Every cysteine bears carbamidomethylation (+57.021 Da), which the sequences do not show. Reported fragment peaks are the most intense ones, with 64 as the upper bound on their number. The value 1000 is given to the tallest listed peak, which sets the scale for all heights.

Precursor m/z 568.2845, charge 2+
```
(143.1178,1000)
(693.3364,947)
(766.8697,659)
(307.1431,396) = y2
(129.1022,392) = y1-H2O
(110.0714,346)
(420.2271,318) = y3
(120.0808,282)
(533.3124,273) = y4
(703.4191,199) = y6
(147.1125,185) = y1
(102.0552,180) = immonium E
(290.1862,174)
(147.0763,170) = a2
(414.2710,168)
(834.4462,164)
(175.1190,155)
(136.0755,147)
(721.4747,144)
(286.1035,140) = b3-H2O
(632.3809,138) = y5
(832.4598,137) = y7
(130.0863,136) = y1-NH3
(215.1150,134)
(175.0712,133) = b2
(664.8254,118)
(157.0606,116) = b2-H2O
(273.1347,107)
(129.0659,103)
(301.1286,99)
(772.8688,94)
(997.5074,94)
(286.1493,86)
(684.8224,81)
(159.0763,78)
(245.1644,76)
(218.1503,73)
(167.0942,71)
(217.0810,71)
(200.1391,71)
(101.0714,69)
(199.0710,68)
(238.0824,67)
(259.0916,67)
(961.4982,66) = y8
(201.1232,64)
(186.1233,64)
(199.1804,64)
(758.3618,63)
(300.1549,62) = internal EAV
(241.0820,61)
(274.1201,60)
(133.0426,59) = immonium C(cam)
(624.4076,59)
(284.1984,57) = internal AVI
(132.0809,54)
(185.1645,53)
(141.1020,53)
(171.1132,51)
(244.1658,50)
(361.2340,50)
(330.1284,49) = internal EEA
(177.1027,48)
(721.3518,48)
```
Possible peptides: {"SSEEAVILCK": "almost certain"}
Mods: only the fixed ones
Calculated mass: 1134.5591 Da
Precursor error: -4.1 ppm
Explained intensity: 33%
Bonds covered: 8 of 9
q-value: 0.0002
Protein: 26S proteasome non-ATPase regulatory subunit 13 (PSMD13, A0A5F5PPJ1)
Species: Equus caballus
Measured neutral mass: 1134.554 Da
Order taken from the database: none

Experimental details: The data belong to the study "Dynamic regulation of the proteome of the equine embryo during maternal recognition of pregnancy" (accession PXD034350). Derived from Equus caballus. Sample conditions: material: embryo (conceptus). Enzyme: trypsin. Instrument used: Q Exactive HF. Fragmentation used: HCD.